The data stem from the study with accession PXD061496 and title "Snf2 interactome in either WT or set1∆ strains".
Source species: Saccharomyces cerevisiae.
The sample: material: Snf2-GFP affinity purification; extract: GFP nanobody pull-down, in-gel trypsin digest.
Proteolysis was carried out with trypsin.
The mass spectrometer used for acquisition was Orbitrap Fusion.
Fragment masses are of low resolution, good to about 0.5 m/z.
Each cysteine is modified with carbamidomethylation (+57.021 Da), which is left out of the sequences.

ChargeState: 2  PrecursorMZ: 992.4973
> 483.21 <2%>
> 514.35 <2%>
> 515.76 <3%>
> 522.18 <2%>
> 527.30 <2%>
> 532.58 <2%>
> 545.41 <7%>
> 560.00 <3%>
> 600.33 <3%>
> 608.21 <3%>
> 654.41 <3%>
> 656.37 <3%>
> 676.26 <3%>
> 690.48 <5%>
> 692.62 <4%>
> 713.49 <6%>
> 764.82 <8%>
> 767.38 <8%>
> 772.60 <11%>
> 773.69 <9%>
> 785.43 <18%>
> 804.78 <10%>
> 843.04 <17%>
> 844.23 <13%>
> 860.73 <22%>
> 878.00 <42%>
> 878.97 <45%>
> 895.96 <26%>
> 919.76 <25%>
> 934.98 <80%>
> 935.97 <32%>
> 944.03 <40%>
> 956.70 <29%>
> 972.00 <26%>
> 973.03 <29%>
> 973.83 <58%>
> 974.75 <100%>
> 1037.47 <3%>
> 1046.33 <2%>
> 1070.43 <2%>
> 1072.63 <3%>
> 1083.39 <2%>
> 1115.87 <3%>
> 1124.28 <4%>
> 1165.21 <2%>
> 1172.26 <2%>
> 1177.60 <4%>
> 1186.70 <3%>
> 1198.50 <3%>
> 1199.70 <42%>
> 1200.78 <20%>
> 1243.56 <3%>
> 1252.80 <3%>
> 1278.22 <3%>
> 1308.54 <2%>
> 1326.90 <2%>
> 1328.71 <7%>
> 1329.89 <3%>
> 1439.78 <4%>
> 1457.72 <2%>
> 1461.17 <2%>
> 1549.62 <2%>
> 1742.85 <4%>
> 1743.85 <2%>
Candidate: IQK(fo)EEEPENNTVIEGVK [50%]; or (fo)-IQKEEEPENNTVIEGVK [30%]
Positional isomers that this scan does not fully resolve.
Observed mass: 1982.980 Da
Peak assignments under the best match:
> 483.21 <2%> [?]
> 514.35 <2%> [?]
> 515.76 <3%> [?]
> 522.18 <2%> [?]
> 527.30 <2%> [b4]
> 532.58 <2%> [?]
> 545.41 <7%> [y5]
> 560.00 <3%> [?]
> 600.33 <3%> [y11^2+]
> 608.21 <3%> [?]
> 654.41 <3%> [?]
> 656.37 <3%> [b5]
> 676.26 <3%> [?]
> 690.48 <5%> [?]
> 692.62 <4%> [?]
> 713.49 <6%> [?]
> 764.82 <8%> [?]
> 767.38 <8%> [b6-18]
> 772.60 <11%> [?]
> 773.69 <9%> [?]
> 785.43 <18%> [b6]
> 804.78 <10%> [?]
> 843.04 <17%> [?]
> 844.23 <13%> [?]
> 860.73 <22%> [?]
> 878.00 <42%> [?]
> 878.97 <45%> [?]
> 895.96 <26%> [?]
> 919.76 <25%> [b16^2+]
> 934.98 <80%> [?]
> 935.97 <32%> [?]
> 944.03 <40%> [?]
> 956.70 <29%> [?]
> 972.00 <26%> [?]
> 973.03 <29%> [?]
> 973.83 <58%> [y9]
> 974.75 <100%> [?]
> 1037.47 <3%> [?]
> 1046.33 <2%> [?]
> 1070.43 <2%> [?]
> 1072.63 <3%> [?]
> 1083.39 <2%> [?]
> 1115.87 <3%> [?]
> 1124.28 <4%> [?]
> 1165.21 <2%> [?]
> 1172.26 <2%> [?]
> 1177.60 <4%> [?]
> 1186.70 <3%> [?]
> 1198.50 <3%> [?]
> 1199.70 <42%> [y11]
> 1200.78 <20%> [y11 M+1]
> 1243.56 <3%> [?]
> 1252.80 <3%> [?]
> 1278.22 <3%> [?]
> 1308.54 <2%> [?]
> 1326.90 <2%> [?]
> 1328.71 <7%> [y12]
> 1329.89 <3%> [y12 M+1]
> 1439.78 <4%> [?]
> 1457.72 <2%> [y13]
> 1461.17 <2%> [?]
> 1549.62 <2%> [?]
> 1742.85 <4%> [y15]
> 1743.85 <2%> [y15 M+1]